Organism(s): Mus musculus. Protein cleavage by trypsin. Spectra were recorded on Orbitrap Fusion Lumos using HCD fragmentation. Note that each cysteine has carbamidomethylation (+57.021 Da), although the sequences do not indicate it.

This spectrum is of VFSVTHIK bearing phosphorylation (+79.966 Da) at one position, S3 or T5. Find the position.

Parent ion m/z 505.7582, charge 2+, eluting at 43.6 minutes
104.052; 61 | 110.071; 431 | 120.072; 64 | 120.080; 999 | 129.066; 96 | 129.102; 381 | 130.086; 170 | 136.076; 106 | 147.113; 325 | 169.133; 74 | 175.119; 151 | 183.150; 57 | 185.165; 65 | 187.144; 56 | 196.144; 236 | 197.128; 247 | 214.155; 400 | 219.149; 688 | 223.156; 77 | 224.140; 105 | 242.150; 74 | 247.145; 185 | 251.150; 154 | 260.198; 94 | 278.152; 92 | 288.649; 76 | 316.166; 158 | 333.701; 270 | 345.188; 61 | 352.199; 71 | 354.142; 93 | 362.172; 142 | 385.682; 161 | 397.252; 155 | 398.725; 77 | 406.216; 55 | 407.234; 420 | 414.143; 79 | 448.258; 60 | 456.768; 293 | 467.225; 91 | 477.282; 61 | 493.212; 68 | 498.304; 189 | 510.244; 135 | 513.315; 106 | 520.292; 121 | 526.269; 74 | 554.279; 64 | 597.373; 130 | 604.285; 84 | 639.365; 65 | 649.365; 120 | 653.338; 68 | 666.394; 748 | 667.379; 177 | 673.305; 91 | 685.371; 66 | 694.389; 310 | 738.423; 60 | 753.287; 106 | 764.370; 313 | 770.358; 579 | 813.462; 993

Looking at b3 at 414.143, y4 at 498.304 and y5 at 597.373, the match is with S3, not with T5. The modification sits at S3, so the peptide is VFS(+79.97)VTHIK.

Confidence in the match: 99%
Matched peaks:
120.080,F immonium
813.462,y7-98
666.394,y6-98
219.149,a2
110.071,H immonium
407.234,y7-98^2
129.102,y1-18
147.113,y1
764.370,y6
456.768,parent-98^2
333.701,y6-98^2
498.304,y4
247.145,b2
130.086,y1-17
316.166,b3-98
397.252,y3
251.150,int. HI
597.373,y5
260.198,y2
414.143,b3
223.156,int. HI-28
352.199,int. THI
653.338,b6-98